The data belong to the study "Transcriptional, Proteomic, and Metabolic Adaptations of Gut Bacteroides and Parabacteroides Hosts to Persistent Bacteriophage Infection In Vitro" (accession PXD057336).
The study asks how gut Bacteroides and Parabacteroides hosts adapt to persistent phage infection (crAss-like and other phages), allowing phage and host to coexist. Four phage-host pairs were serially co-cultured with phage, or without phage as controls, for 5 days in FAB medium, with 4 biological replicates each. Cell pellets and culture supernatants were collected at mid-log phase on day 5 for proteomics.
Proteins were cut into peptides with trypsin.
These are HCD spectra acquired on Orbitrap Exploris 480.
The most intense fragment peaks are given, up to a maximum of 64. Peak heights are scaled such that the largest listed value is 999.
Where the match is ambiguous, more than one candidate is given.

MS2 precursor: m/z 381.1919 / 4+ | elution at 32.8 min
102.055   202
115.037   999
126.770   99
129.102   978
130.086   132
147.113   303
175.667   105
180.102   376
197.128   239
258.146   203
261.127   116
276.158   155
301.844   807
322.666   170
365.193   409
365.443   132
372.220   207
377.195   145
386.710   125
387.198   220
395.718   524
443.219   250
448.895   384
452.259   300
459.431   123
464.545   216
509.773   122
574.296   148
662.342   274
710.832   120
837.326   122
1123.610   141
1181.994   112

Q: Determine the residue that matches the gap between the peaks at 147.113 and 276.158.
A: The gap is 129.045, which matches glutamate (E), residue mass 129.043.

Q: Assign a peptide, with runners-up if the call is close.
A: LM(+15.99)NEDIKEKEEK
Est. probability: 99%

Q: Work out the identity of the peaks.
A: imm E (102.055); y1-H2O (129.102); y1-NH3 (130.086); y1 (147.113); b2-CH4SO (197.128); y2-H2O (258.146); b2 (261.127); y2 (276.158); y7 3+ (301.844); y5-H2O 2+ (322.666); precursor-CH4SO 4+ (365.193); precursor-CH4SO 4+ isotope (365.443); y6-H2O 2+ (386.710); y6 2+ (395.718); y7 2+ (452.259); y8 2+ (509.773); y9 2+ (574.296); y5 (662.342)

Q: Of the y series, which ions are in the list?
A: y1, y2, y5, y6, y7, y8 and y9.

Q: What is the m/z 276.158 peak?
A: m/z 276.158 is assigned as y2, that is, the last 2 residues (EK), charge 1+.